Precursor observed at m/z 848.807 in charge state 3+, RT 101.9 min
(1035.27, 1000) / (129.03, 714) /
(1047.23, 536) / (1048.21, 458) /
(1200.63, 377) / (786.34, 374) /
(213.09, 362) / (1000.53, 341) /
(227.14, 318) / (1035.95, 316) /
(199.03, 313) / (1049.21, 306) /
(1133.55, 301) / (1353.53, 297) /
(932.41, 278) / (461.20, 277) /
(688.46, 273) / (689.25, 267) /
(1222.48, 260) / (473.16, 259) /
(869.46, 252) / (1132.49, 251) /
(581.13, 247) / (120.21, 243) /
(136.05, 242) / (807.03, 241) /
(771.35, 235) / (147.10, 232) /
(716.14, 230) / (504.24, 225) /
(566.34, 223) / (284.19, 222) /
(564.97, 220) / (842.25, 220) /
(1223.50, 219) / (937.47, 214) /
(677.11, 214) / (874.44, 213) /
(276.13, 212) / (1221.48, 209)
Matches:
- ISFKPLREALQEPDILITDFAK	fairly confident, 90%
Chemical formula: C118H190N28O34; Share of listed intensity explained: 30%; Stretches of unproven order: I1-R7, E8-E12, D14-I15, T18-A21
Marked peaks:
imm. F	120.21
y1-H2O	129.03
y1	147.10
b13+++	504.24
y5	581.13
y6-NH3	677.11
b7	842.25
b15++	869.46
y9 or y18++	1035.27
y10	1132.49

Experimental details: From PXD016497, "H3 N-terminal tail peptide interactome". Sample origin: Xenopus laevis. The sample: material: egg extract; extract: biotinylated H3.3 N-terminal tail peptide pull-down, streptavidin beads. Proteolysis: trypsin. Mass spectrometer: Orbitrap Fusion. Fragmentation method: HCD. Fragment m/z values are accurate only to about 0.5.